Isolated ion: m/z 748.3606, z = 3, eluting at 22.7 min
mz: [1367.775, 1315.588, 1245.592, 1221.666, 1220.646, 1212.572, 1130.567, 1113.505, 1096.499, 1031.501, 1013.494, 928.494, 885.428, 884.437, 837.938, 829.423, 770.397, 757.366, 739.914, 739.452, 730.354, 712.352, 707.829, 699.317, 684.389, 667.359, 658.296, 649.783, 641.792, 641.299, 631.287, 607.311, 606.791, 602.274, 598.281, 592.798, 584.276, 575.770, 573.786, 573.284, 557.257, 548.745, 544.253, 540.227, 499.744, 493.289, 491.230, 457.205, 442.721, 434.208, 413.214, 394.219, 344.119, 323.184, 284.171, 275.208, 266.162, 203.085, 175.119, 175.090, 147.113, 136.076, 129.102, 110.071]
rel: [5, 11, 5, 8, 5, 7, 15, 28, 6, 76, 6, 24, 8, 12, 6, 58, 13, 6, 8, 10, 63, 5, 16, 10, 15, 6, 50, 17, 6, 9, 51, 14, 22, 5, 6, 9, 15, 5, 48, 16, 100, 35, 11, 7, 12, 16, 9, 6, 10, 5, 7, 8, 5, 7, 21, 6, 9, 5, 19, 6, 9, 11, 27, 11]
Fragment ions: y1 +K 147.113, y2 +H 284.171, y3 +E 413.214, y4 +M 544.253, y5 +S 631.287, y6 +V 730.354, y7 +V 829.423, y8 +V 928.494, y9 +C 1031.501, y10 +V 1130.567, y11 +D 1245.592, b3 +KGH 323.184, b4 +A 394.219, b5 +V 493.289, b7 +NY 770.397, b8 +N 884.437, b8++ 442.721, b9++ +N 499.744, b10 +D 1113.505, b10++ 557.257, b11 +V 1212.572, b11++ 606.791, b12 +C 1315.588, b12++ 658.296, b13++ +V 707.829, b14++ +V 757.366, y1-H2O 129.102, y2-H2O 266.162, y9-H2O 1013.494, b8-NH3++ 434.208, b9-NH3++ 491.230, b10-NH3++ 548.745, b11-NH3++ 598.281, b12-NH3++ 649.783, b13-NH3++ 699.317, internal-VC-CO 175.090, internal-VC 203.085, internal-NND 344.119, imm. H 110.071, imm. Y 136.076
Interpretation: KGHAVNYNNDVCVVVSMEHK
Probability correct: 99%
Modified residues: none; Chemical formula: C95H151N29O30S2; Monoisotopic mass: 2242.0623 Da; Error: -1.0 ppm; Backbone bonds with an ion: 16 of 19; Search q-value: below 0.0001; Protein match: Elongation factor P (efp, B2UQH2); Precursor neutral mass: 2242.060 Da

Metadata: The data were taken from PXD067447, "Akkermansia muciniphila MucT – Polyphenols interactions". The sample derives from Akkermansia muciniphila ATCC BAA-835. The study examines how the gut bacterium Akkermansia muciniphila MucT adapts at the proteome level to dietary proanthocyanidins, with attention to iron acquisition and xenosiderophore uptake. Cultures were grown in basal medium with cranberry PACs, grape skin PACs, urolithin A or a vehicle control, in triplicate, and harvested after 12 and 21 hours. Sample conditions: strain: MucT (ATCC BAA-835); material: cells; medium: basal medium; treatment: vehicle control; time: 12 h. Proteins were cut into peptides with trypsin. Acquired on Orbitrap Exploris 480 with HCD.